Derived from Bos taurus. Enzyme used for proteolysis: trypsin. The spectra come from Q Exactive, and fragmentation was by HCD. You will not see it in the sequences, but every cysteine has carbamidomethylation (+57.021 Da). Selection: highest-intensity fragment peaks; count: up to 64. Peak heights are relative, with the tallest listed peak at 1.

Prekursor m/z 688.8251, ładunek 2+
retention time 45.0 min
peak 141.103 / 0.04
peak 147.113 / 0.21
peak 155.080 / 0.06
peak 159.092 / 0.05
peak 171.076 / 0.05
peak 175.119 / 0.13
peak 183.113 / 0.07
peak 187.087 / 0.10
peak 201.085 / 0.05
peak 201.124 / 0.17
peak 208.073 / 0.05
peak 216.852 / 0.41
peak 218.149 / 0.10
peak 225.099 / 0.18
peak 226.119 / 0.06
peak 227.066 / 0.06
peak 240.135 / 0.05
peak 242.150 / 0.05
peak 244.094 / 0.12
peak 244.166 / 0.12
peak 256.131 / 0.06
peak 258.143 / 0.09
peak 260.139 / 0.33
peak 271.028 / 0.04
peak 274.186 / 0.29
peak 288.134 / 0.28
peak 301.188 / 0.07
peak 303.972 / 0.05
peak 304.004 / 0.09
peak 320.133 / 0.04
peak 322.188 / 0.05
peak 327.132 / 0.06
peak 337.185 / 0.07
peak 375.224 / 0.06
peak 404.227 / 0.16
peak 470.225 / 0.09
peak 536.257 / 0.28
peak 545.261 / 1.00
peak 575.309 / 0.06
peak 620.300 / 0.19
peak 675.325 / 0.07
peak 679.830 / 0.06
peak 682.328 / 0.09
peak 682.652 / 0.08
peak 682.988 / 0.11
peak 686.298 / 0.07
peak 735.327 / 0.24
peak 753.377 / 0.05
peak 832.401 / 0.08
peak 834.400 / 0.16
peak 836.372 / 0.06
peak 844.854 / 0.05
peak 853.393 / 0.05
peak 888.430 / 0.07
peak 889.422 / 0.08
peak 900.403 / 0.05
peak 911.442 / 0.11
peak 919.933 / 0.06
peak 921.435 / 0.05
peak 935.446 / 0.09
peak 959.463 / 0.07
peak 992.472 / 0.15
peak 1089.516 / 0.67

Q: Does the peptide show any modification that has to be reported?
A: No modification to report.

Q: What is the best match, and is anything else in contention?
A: TWPGTVDTDTAGR
Chance of being right: 99%
Other possibilities: nothing close

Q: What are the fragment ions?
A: 545.261 is y11++; 1089.516 is y11; 260.139 is a2; 536.257 is y11-H2O++; 288.134 is b2; 735.327 is y7; 620.300 is y6; 201.124 is int. TV; 834.400 is y8; 404.227 is y4; 992.472 is y10; 175.119 is y1; 935.446 is y9; 258.143 is int. GTV; 470.225 is int. PGTVD; 183.113 is int. TV-H2O; 679.830 is p-H2O++; 155.080 is int. PG; 256.131 is int. PGT; 159.092 is imm. W; 240.135 is int. GTV-H2O